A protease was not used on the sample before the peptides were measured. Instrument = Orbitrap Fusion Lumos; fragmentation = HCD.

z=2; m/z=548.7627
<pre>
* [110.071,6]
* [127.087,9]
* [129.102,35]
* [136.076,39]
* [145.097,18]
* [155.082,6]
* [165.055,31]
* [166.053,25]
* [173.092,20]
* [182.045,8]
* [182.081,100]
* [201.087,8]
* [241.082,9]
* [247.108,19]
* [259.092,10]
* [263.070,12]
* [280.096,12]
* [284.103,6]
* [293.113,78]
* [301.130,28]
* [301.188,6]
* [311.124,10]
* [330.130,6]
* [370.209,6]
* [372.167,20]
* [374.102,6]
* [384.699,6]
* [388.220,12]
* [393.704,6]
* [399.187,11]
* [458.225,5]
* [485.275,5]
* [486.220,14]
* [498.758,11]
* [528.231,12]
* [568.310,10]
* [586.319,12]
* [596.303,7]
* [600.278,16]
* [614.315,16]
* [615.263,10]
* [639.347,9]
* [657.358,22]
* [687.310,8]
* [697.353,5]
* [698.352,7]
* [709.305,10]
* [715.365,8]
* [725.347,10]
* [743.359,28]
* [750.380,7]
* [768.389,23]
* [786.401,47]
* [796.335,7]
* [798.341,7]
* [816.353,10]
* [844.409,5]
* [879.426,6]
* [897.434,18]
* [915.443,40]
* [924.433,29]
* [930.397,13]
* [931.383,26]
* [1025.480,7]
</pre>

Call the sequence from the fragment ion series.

A neutral mass of 1095.511 Da follows from the precursor at m/z 548.7627 with charge 2+.

y ladder as read from the C-terminus, with water plus a proton (19.018) as the base:
y1 182.081: +163.063 = Y
y2 311.124: +129.043 = E
y ion 709.305: +398.181 = a stretch that the mass alone does not identify
y ion 796.335: +87.030 = S
y ion 924.433: +128.098 = K
y ion 1025.480: +101.047 = T
Gap from the last y ion to MH+: 71.04 = A

b series read N-terminus first; origin at a proton (1.007):
b2 173.092: +172.085 = possibly A + T (order not shown)
b3 301.188: +128.096 = K
b4 388.220: +87.032 = S
b5 485.275: +97.055 = P
b6 586.319: +101.044 = T
b7 657.358: +71.039 = A
b8 786.401: +129.043 = E
b9 915.443: +129.042 = E
Whole peptide (MH+, less water) minus the last b ion: 163.06 = Y

The matched peptide reads ATKSPTAEEY and has a calculated mass of 1095.508 Da.

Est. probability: 0.99
Ion assignments: imm Y = 136.08, a2+ = 145.10, b2-H2O+ = 155.08, b2+ = 173.09, y1+ = 182.08, internal AE = 201.09, internal EE-H2O = 241.08, internal EE = 259.09, y2-H2O+ = 293.11, b3+ = 301.19, y2+ = 311.12, internal AEE = 330.13, b4-H2O+ = 370.21, b8-H2O++ = 384.70, b4+ = 388.22, b8++ = 393.70, internal PTAE = 399.19, b9++ = 458.23, b5+ = 485.28, internal PTAEE = 528.23, b6-H2O+ = 568.31, b6+ = 586.32, b7-H2O+ = 639.35, b7+ = 657.36, y6+ = 709.31, b8-H2O+ = 768.39, b8+ = 786.40, y7+ = 796.34, b9-H2O+ = 897.43, b9+ = 915.44, y8+ = 924.43, y9+ = 1025.48
Likely also present: YHALDSENM[Oxidation], 2+, precursor 548.23. Ions: y1+ = 166.05, y2+ = 280.10, b2+ = 301.13, b3+ = 372.17, b5+ = 600.28, b6+ = 687.31, b7+ = 816.35, b8+ = 930.40